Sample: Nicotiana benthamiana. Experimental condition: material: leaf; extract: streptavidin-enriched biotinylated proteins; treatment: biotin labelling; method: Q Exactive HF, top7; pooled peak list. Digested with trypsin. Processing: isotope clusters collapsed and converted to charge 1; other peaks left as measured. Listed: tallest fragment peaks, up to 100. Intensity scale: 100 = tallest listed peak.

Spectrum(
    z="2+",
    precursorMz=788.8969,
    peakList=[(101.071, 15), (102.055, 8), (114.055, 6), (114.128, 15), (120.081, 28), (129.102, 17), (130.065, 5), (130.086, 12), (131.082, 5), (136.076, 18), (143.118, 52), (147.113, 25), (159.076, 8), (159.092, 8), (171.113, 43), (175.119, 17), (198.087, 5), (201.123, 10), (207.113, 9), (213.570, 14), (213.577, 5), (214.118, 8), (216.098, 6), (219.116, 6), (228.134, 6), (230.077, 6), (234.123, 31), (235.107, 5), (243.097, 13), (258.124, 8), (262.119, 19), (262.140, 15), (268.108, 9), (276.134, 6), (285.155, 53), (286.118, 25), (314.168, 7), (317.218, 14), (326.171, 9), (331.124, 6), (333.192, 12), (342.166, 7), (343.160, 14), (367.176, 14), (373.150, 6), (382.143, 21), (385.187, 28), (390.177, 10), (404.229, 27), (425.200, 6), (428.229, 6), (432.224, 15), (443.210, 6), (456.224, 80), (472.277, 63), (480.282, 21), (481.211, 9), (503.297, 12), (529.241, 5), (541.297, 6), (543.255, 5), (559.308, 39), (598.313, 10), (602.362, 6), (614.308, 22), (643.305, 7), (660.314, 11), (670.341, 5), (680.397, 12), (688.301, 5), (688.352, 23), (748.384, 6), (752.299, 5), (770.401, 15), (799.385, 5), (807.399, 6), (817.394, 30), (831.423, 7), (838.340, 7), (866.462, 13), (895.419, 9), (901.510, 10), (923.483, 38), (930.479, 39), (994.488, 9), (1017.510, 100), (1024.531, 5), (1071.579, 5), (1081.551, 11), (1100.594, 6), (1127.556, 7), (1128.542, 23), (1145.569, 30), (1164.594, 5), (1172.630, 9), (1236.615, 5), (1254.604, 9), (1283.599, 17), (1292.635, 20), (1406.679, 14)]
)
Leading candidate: AVNFQSLEESPLDK 0.99
Mods: none | Elemental formula: C69H109N17O25 | Precursor error: +0.8 ppm | Matched intensity: 53% | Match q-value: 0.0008
Ion assignments: 147.113 is y1; 262.140 is y2; 472.277 is y4; 559.308 is y5; 688.352 is y6; 817.394 is y7; 930.479 is y8; 1017.510 is y9; 1145.569 is y10; 1292.635 is y11; 1406.679 is y12; 171.113 is b2; 285.155 is b3; 432.224 is b4; 129.102 is y1-18; 130.086 is y1-17; 541.297 is y5-18; 670.341 is y6-18; 799.385 is y7-18; 1127.556 is y10-18; 1128.542 is y10-17; 543.255 is b5-17; 143.118 is a2; 404.229 is a4; 198.087 is int(QS-18); 201.123 is int(SL); 214.118 is int(VN); 216.098 is int(QS); 234.123 is int(NF-28); 262.119 is int(NF); 276.134 is int(FQ); 326.171 is int(PLD); 390.177 is int(NFQ); 101.071 is imm Q; 102.055 is imm E; 120.081 is imm F